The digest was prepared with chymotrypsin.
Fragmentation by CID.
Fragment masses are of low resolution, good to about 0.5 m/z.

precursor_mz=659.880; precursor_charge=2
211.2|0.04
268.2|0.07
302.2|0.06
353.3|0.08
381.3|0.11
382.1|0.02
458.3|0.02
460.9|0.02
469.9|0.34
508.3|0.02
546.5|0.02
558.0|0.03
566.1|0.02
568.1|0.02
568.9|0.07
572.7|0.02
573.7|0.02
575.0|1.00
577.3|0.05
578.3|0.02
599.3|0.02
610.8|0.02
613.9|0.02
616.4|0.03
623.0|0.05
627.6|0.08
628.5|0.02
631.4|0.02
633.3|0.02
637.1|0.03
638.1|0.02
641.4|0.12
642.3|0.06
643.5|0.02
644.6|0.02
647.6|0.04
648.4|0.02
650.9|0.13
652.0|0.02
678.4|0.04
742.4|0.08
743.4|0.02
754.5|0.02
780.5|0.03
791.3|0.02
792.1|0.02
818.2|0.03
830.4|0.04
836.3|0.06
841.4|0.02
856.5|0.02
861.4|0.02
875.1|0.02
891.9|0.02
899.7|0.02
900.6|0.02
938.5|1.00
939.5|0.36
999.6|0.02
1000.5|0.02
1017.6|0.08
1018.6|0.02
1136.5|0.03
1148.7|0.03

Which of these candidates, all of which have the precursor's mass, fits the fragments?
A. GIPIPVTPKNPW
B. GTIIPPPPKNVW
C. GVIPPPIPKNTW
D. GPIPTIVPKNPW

Best fit: A
The counts of b and y ions that match are 15 for A, 5 for B, 3 for C and 7 for D.

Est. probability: 99%
Peak identities: b3 at 268.2; y2 at 302.2; a4 at 353.3; b4 at 381.3; b4 iso1 at 382.1; y8++ at 469.9; y10++ at 575.0; b6 at 577.3; b6 iso1 at 578.3; y11++ at 631.4; y5 at 641.4; y5 iso1 at 642.3; precursor-H2O++ at 650.9; b7 at 678.4; y6 at 742.4; y6 iso1 at 743.4; y8 at 938.5; y8 iso1 at 939.5; b10 at 1017.6; b10 iso1 at 1018.6; y10 at 1148.7